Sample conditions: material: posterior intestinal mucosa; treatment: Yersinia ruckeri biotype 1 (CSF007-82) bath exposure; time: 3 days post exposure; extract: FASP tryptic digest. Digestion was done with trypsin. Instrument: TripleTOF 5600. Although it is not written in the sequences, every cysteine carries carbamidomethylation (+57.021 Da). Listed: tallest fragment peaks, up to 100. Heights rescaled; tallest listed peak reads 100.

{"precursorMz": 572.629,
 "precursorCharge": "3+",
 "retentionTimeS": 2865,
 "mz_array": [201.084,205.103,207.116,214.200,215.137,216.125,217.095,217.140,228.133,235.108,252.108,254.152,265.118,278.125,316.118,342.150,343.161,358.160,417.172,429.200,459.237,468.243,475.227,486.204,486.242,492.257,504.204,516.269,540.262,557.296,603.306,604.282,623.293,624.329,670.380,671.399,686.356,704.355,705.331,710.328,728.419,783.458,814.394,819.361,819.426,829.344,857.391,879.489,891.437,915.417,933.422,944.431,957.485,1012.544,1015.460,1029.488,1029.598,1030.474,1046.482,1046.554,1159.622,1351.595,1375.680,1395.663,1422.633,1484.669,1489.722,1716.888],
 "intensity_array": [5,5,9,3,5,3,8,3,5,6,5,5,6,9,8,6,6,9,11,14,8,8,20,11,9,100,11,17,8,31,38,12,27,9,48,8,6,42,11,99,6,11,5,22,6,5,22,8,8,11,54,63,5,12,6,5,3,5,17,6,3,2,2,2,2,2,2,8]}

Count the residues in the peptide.
The peptide is 15 residues long.

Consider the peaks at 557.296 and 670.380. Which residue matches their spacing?
With a residue mass of 113.084, leucine or isoleucine (L/I) matches the gap of 113.084.

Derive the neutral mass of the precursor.
1714.865 Da, from (m/z − 1.00728) × 3.

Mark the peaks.
516.269: y4
603.306: y5
704.355: y6
819.361: y7
933.422: y8
1046.482: y9
557.296: b5
670.380: b6
783.458: b7
1012.544: b9
915.417: y8-H2O
1029.488: y9-NH3
468.243: b4-H2O
540.262: b5-NH3
879.489: b8-H2O
316.118: int. EDA
343.161: int. IND
358.160: int. LED
429.200: int. LEDA

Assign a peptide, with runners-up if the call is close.
KLEDAIINDTSGHFR [almost certain, 99%]

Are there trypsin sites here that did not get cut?
Cleavage was missed after K1, for a total of 1.

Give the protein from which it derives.
Annexin (LOC110499472, A0A8K9ULM1), residues 349 to 363 (other genes whose proteins hold it: 1).

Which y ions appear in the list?
y4, y5, y6, y7, y8 and y9.

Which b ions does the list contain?
b5, b6, b7 and b9.